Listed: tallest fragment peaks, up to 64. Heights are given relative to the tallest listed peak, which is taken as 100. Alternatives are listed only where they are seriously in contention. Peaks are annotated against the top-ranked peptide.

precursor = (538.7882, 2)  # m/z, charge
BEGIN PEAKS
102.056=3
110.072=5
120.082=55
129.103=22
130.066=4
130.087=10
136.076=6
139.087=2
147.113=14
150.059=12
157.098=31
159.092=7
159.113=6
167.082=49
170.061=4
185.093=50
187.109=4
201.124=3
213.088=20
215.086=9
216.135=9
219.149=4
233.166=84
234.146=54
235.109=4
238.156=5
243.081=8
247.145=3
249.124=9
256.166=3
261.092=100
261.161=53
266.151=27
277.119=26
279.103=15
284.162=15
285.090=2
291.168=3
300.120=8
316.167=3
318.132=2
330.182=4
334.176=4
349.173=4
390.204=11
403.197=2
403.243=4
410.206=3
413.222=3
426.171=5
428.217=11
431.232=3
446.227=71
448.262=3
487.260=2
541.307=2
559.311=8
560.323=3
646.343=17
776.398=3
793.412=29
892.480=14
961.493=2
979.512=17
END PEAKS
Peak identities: 446.227 = y4, 120.082 = imm. F, 234.146 = y2, 185.093 = b2, 167.082 = b2-H2O, 157.098 = a2, 793.412 = y7, 266.151 = b3-H2O, 129.103 = y1-H2O, 213.088 = PD internal, 979.512 = y9, 646.343 = y6, 284.162 = b3, 147.113 = y1, 892.480 = y8, 428.217 = y4-H2O, 130.087 = y1-NH3, 216.135 = y2-H2O, 559.311 = y5, 300.120 = PDS internal, 159.113 = SV-CO internal, 235.109 = FS internal, 349.173 = y3, 187.109 = SV internal, 334.176 = SVF internal, 219.149 = VF-CO internal, 431.232 = b4, 316.167 = SVF-H2O internal, 201.124 = SL internal, 256.166 = a3, 247.145 = VF internal, 413.222 = b4-H2O
Call: PSVFSLPDSK (confident, 99%)
Modified residues: none | Calculated mass: 1075.5550 Da | Error: +6.4 ppm | Share of listed intensity explained: 59% | Observed mass: 1075.562 Da

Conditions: The sample comes from Homo sapiens. Sample details: method: Q Exactive, LC-MS/MS. Fragmentation method: HCD.